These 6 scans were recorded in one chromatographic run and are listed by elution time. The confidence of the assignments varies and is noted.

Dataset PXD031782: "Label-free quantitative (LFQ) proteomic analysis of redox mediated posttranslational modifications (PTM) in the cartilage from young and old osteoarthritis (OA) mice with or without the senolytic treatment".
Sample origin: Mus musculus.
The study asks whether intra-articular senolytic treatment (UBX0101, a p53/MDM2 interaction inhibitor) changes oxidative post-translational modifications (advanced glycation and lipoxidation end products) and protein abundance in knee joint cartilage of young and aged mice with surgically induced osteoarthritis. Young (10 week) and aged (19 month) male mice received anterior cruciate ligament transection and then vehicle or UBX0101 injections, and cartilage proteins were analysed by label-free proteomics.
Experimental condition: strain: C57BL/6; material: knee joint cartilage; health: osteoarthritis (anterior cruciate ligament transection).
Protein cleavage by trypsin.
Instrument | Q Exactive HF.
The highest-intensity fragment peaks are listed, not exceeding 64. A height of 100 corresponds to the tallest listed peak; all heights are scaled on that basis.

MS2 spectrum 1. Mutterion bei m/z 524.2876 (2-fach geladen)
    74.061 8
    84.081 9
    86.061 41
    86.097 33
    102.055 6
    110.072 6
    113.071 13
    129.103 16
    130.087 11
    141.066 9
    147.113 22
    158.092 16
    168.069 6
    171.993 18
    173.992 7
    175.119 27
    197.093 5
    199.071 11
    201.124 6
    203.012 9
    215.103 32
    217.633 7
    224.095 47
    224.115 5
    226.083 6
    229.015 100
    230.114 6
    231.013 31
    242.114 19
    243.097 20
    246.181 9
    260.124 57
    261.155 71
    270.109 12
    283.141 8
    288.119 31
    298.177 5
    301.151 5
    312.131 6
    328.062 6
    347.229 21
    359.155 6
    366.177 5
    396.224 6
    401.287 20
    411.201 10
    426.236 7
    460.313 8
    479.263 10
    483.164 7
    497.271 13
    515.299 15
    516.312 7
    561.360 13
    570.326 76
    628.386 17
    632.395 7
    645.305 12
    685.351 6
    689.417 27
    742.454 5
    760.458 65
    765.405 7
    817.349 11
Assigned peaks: {"74.06": "imm T", "84.08": "imm K-NH3", "86.10": "imm L/I", "102.06": "imm E", "129.10": "y1-H2O+", "130.09": "y1-NH3+", "147.11": "y1+", "230.11": "int(GAT)", "246.18": "y2+", "260.12": "a2+", "270.11": "b2-H2O+", "288.12": "b2+", "301.15": "int(AGAT)", "347.23": "y3+", "359.16": "b3+", "460.31": "y4+", "561.36": "y5+", "632.40": "y6+", "689.42": "y7+", "760.46": "y8+"}
Likeliest peptide: (cam)-TEAGATLTVK
How sure: weak
Not ruled out: TE(cam)AGATLTVK [very weak]
The doubt is over which residue is modified.

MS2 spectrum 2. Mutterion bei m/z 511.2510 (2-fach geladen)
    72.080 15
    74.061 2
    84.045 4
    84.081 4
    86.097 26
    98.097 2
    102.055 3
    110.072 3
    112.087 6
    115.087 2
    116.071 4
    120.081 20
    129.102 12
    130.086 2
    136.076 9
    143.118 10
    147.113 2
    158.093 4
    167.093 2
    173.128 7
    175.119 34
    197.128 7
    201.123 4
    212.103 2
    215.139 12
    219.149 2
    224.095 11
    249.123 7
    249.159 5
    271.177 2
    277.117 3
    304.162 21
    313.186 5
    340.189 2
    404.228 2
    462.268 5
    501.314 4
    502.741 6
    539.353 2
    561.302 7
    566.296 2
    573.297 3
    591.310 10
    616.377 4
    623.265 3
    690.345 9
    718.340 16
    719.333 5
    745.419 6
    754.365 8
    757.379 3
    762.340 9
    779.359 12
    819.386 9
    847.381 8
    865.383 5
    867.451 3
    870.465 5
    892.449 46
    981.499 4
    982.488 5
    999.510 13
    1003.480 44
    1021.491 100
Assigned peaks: {"84.05": "imm E-H2O", "86.10": "imm L/I", "102.06": "imm E", "112.09": "imm R-NH3", "158.09": "y1-NH3+", "175.12": "y1+", "304.16": "y2+", "502.74": "prec-NH3++", "690.35": "a6+", "718.34": "b6+", "757.38": "y6+", "819.39": "a7+", "847.38": "b7+", "870.47": "y7+", "1021.49": "prec+"}
Likeliest peptide: ELPNIEER, carrying a sodium ion in place of a proton (+21.982 Da) at an undetermined site
How sure: strong

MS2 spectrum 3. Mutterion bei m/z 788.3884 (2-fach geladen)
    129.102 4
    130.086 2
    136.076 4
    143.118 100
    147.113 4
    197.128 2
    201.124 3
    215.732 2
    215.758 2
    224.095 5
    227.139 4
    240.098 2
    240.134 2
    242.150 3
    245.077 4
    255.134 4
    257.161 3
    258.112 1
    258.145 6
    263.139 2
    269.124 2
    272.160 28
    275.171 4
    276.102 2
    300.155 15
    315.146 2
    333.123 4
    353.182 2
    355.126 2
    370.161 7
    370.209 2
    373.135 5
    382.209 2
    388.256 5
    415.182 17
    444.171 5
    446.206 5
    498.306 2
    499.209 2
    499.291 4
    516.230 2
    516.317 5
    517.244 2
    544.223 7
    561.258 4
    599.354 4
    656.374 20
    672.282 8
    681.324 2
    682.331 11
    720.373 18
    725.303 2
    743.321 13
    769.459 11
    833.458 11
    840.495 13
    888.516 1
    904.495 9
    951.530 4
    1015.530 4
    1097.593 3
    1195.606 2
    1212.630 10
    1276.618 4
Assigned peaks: {"129.10": "y1-H2O+", "130.09": "y1-NH3+", "143.12": "a1+", "147.11": "y1+", "242.15": "int(QL)", "245.08": "int(ED)", "257.16": "y2-H2O+", "258.15": "y2-NH3+", "272.16": "a2+", "275.17": "y2+", "276.10": "int(M(ox)Q)", "300.16": "b2+", "333.12": "int(GM(ox)Q)", "355.13": "int(DEQ-H2O)", "370.21": "int(QLQ)", "373.14": "int(DEQ)", "388.26": "y3+", "415.18": "b3+", "444.17": "int(DEQA)", "446.21": "int(LGM(ox)Q)", "498.31": "y4-H2O+", "499.29": "y4-NH3+", "516.23": "a4+", "516.32": "y4+", "517.24": "int(M(ox)QLQ)", "544.22": "b4+", "599.35": "y5-CH4SO+", "656.37": "y6-CH4SO+", "672.28": "b5+", "720.37": "y6+", "725.30": "b6-H2O+", "743.32": "b6+", "769.46": "y7-CH4SO+", "833.46": "y7+", "840.50": "y8-CH4SO+", "904.50": "y8+", "1015.53": "y9-NH3+", "1097.59": "y10-CH4SO+", "1276.62": "y11+"}
Likeliest peptide: (cam)-IEDEQALGM(ox)QLQK
How sure: moderate

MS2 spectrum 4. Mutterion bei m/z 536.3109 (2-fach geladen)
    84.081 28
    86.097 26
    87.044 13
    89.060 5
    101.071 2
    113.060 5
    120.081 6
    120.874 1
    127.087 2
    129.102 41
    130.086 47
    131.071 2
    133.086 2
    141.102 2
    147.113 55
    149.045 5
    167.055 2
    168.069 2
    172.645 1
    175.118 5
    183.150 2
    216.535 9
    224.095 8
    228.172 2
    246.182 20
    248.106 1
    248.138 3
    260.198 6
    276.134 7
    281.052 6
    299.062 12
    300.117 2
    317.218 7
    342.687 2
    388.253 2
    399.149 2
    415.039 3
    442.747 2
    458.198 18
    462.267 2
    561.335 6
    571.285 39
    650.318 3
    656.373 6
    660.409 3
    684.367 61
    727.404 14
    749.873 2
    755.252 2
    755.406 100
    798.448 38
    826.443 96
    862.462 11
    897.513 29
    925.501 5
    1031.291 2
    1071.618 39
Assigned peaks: {"84.08": "imm K-NH3", "86.10": "imm L/I", "129.10": "y1-H2O+", "130.09": "y1-NH3+", "147.11": "y1+", "228.17": "y2-H2O+", "246.18": "y2+", "317.22": "y3+", "342.69": "b5++", "388.25": "y4+", "458.20": "b3+", "571.29": "b4+", "656.37": "a5+", "684.37": "b5+", "727.40": "a6+", "755.41": "b6+", "798.45": "a7+", "826.44": "b7+", "897.51": "a8+", "925.50": "b8+", "1071.62": "prec+"}
Likeliest peptide: (cam)-REDLLAAVK
How sure: weak
Not ruled out: RE(cam)DLLAAVK [very weak]; RED(cam)LLAAVK [very weak]
The doubt is over which residue is modified.

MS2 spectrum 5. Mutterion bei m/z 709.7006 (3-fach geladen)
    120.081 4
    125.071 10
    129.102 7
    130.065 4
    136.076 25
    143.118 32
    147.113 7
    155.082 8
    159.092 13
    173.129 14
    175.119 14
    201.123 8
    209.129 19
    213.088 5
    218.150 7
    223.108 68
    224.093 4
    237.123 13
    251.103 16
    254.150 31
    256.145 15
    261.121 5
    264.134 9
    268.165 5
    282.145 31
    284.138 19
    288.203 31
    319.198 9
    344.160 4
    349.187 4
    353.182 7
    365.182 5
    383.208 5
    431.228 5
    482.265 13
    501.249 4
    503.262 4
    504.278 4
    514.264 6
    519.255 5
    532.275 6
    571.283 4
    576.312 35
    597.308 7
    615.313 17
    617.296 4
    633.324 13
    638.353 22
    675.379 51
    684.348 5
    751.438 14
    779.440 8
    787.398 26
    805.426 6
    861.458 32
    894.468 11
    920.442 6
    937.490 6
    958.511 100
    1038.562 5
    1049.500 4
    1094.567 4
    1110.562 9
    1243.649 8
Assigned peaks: {"136.08": "imm Y", "143.12": "a1+", "155.08": "int(PG)", "159.09": "imm W", "173.13": "int(VT-CO)", "175.12": "y1+", "201.12": "int(VT)", "256.15": "int(PW-CO)", "261.12": "int(PY)", "264.13": "int(PPS-H2O)", "268.17": "b2+", "282.15": "int(PPS)", "284.14": "int(PW)", "349.19": "int(PGPP)", "353.18": "int(TPGP)", "383.21": "int(PWV)", "431.23": "b3+", "504.28": "a4+", "514.26": "b4-H2O+", "532.28": "b4+", "576.31": "y5+", "615.31": "b5-H2O+", "617.30": "int(PYTTPG)", "633.32": "b5+", "675.38": "y6+", "787.40": "b7+", "861.46": "y7+", "958.51": "y8+", "1243.65": "y11+"}
Likeliest peptide: (cam)-LPYTTPGPPSTPWVSNVTR
How sure: moderate

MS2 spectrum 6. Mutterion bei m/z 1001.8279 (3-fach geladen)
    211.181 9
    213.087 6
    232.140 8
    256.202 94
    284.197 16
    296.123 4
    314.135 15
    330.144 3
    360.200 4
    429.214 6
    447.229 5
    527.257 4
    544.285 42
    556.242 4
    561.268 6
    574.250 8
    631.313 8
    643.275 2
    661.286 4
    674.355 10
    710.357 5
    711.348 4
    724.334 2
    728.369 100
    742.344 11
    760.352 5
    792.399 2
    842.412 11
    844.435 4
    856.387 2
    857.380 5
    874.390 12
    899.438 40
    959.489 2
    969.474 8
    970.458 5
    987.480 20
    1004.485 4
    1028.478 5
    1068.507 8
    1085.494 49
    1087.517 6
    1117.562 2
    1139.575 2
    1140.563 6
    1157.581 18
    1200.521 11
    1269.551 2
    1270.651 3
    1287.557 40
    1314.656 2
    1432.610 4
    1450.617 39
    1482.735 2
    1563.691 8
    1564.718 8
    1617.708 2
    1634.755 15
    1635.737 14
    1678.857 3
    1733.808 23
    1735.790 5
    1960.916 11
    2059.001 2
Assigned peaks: {"213.09": "int(PD)", "232.14": "y2+", "256.20": "a2+", "284.20": "b2+", "296.12": "int(PDT-H2O)", "314.14": "int(PDT)", "360.20": "y3+", "429.21": "y4-H2O+", "447.23": "y4+", "527.26": "y5-NH3+", "544.29": "y5+", "561.27": "int(PYSVN)", "574.25": "int(PDTPY)", "631.31": "y6+", "661.29": "int(PDTPYS)", "710.36": "y7-H2O+", "711.35": "y7-NH3+", "728.37": "y7+", "842.41": "y8+", "899.44": "y9+", "1028.48": "y10+", "1085.49": "y11+", "1139.58": "b10-H2O+", "1140.56": "b10-NH3+", "1157.58": "b10+", "1200.52": "y12+", "1269.55": "y13-H2O+", "1270.65": "b11+", "1287.56": "y13+", "1432.61": "y14-H2O+", "1450.62": "y14+", "1563.69": "y15+", "1617.71": "y16-NH3+", "1634.76": "y16+", "1733.81": "y17+", "1960.92": "y19+"}
Likeliest peptide: (cam)-LIPDTPYSVNIVALYSDGEGNPSPSQGR
How sure: moderate